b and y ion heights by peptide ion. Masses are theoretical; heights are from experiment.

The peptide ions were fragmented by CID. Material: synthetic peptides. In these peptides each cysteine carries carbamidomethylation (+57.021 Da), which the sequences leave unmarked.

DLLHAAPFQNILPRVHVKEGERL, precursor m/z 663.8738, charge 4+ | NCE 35
209.126,"3" y3++
229.118,"5" b2
240.134,"1" b4++
277.496,"1" y7+++
288.203,"4" y2
302.158,"1" y5++
311.171,"1" b6++
323.182,"1" y8+++
342.202,"2" b3
356.205,"1" y9+++
359.698,"6" b7++
366.206,"7" y6++
408.239,"1" y10+++
415.740,"8" y7++
417.246,"1" y3
433.232,"3" b8++
440.590,"4" y11+++
474.267,"16" y4
478.284,"4" y12+++
479.261,"19" b4
484.270,"3" y8++
497.261,"5" b9++
515.979,"2" y13+++
529.632,"1" b14+++
550.298,"27" b5
554.283,"27" b10++
562.654,"1" b15+++
596.680,"6" y15+++
603.310,"53" y5
608.341,"12" b16+++
610.825,"18" b11++
611.854,"6" y10++
621.336,"41" b6
641.363,"7" b17+++
645.702,"10" y16+++
667.367,"2" b12++
684.062,"10" b18+++
701.732,"76" y18+++
715.893,"8" b13++
716.923,"100" y12++
718.388,"28" b7
725.411,"66" y19+++
731.405,"18" y6
773.465,"39" y13++
789.097,"5" b21+++
793.944,"1" b14++
830.473,"80" y7
830.486,"80" y14++
841.131,"2" b22+++
843.478,"7" b15++
846.487,"4" y22+++
865.457,"13" b8
894.516,"21" y15++
912.007,"26" b16++
961.542,"11" b17++
968.050,"5" y16++
993.515,"5" b9
1016.576,"18" y17++
1025.589,"1" b18++
1052.095,"8" y18++
1066.600,"3" y9
1087.613,"4" y19++
1107.558,"9" b10
1118.621,"1" b20++
1212.685,"1" y21++
1220.642,"2" b11
1222.702,"1" y10
1269.227,"1" y22++
1319.754,"1" y11
1333.726,"1" b12
1430.779,"1" b13

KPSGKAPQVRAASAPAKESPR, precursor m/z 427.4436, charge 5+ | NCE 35
136.589,"2" y2++
157.097,"2" b3++
166.773,"1" b5+++
175.119,"10" y1
180.106,"1" y3++
206.119,"1" y5+++
226.155,"5" b2
244.627,"2" y4++
249.655,"2" b5++
265.489,"1" b8+++
272.172,"11" y2
285.174,"4" b6++
308.674,"8" y5++
313.187,"2" b3
314.838,"2" y9+++
333.700,"3" b7++
338.517,"2" y10+++
344.193,"3" y6++
359.204,"23" y3
362.196,"1" y11+++
370.208,"8" b4
374.224,"6" b11+++
397.730,"3" b8++
397.903,"3" b12+++
414.230,"17" y12+++
426.914,"1" b13+++
447.253,"10" y13+++
447.264,"10" b9++
450.593,"15" b14+++
471.754,"8" y9++
482.944,"18" b15+++
488.246,"55" y4
489.939,"22" y14+++
498.303,"93" b5
507.272,"100" y10++
525.314,"2" b10++
542.791,"4" y11++
545.969,"52" y16+++
549.321,"17" b17+++
560.833,"1" b11++
569.341,"5" b6
588.667,"3" y17+++
592.336,"5" b18+++
596.352,"2" b12++
607.674,"19" y18+++
616.341,"11" y5
620.841,"1" y12++
621.346,"1" b19+++
636.685,"19" y19+++
639.867,"17" b13++
670.376,"1" y13++
675.386,"20" b14++
687.378,"3" y6
723.912,"1" b15++
734.405,"1" y14++
759.431,"11" b16++
782.931,"4" y15++
784.431,"3" y7
794.452,"1" b8
818.450,"2" y16++
823.478,"1" b17++
855.468,"1" y8
882.497,"1" y17++
893.520,"1" b9
1013.537,"1" y10

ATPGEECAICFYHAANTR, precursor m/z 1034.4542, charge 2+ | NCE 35
327.166,"1" b4
390.210,"1" y3
456.209,"1" b5
461.247,"3" y4
532.284,"6" y5
570.256,"1" y9++
585.251,"1" b6
626.798,"1" y10++
662.317,"1" y11++
669.343,"11" y6
742.332,"2" y12++
745.282,"1" b7
804.334,"1" b14++
806.853,"4" y13++
816.319,"1" b8
832.406,"7" y7
871.375,"1" y14++
896.875,"1" b16++
899.885,"1" y15++
929.403,"3" b9
947.398,"1" b17++
948.412,"100" y16++
979.474,"5" y8
998.936,"2" y17++
1089.434,"1" b10
1139.505,"18" y9
1236.502,"1" b11
1252.589,"5" y10
1323.626,"4" y11
1399.566,"2" b12
1483.657,"5" y12
1536.625,"3" b13
1607.662,"3" b14
1612.699,"1" y13
1678.699,"2" b15
1741.742,"1" y14
1792.742,"1" b16
1798.764,"1" y15
1893.789,"1" b17
1895.816,"1" y16

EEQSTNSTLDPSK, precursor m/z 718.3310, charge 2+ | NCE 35
234.145,"8" y2
259.092,"12" b2
331.198,"100" y3
374.198,"7" y7++
387.151,"8" b3
431.219,"7" y8++
446.225,"77" y4
474.183,"20" b4
525.259,"19" y10++
559.309,"30" y5
575.231,"26" b5
589.288,"34" y11++
653.810,"61" y12++
660.356,"62" y6
689.274,"26" b6
747.388,"36" y7
776.306,"23" b7
861.431,"64" y8
877.353,"11" b8
962.479,"46" y9
990.437,"26" b9
1049.511,"58" y10
1105.464,"44" b10
1177.570,"11" y11
1202.517,"2" b11
1289.549,"16" b12
1306.612,"2" y12